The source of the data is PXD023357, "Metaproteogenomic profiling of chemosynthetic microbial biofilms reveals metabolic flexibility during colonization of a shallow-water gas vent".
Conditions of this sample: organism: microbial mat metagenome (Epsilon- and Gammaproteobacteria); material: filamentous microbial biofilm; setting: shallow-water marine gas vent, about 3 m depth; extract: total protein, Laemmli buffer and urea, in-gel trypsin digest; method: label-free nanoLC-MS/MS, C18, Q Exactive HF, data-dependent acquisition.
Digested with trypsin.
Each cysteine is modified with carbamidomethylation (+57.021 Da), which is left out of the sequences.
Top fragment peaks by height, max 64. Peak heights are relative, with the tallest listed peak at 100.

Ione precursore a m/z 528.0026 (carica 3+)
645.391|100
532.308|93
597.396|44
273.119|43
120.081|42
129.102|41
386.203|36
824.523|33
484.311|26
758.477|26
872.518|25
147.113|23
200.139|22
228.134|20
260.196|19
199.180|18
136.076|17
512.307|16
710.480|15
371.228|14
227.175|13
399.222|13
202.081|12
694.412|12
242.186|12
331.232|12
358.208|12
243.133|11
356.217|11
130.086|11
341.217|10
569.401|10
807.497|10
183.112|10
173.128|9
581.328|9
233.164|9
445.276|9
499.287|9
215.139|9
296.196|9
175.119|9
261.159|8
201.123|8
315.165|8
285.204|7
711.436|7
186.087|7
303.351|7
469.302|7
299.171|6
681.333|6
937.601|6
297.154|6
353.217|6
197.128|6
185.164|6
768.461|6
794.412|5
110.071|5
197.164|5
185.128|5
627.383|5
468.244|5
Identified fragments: 147.113 [y1 +K], 260.196 [y2 +I], 331.232 [y3 +A], 445.276 [y4 +N], 532.308 [y5 +S], 645.391 [y6 +L], 758.477 [y7 +L], 872.518 [y8 +N], 242.186 [b2 +LK], 371.228 [b3 +E], 484.311 [b4 +I], 597.396 [b5 +L], 710.480 [b6 +I], 824.523 [b7 +N], 937.601 [b8 +L], 469.302 [b8²⁺], 129.102 [y1-H2O], 130.086 [y1-NH3], 627.383 [y6-H2O], 353.217 [b3-H2O], 807.497 [b7-NH3], 569.401 [a5], 173.128 [internal LS-CO], 183.112 [internal LS-H2O], 185.128 [internal AI], 186.087 [internal NA], 199.180 [internal IL-CO], 200.139 [internal IN-CO], 201.123 [internal LS], 202.081 [internal SN], 215.139 [internal EI-CO], 227.175 [internal IL], 228.134 [internal IN], 243.133 [internal EI], 273.119 [internal SNA], 297.154 [internal LSN-H2O], 299.171 [internal NAI], 315.165 [internal LSN], 341.217 [internal LIN], 356.217 [internal EIL], 386.203 [internal LSNA]
Ranking: {"LKEILINLLSNAIK": 0.50, "IKEILINLLSNAIK": 0.50}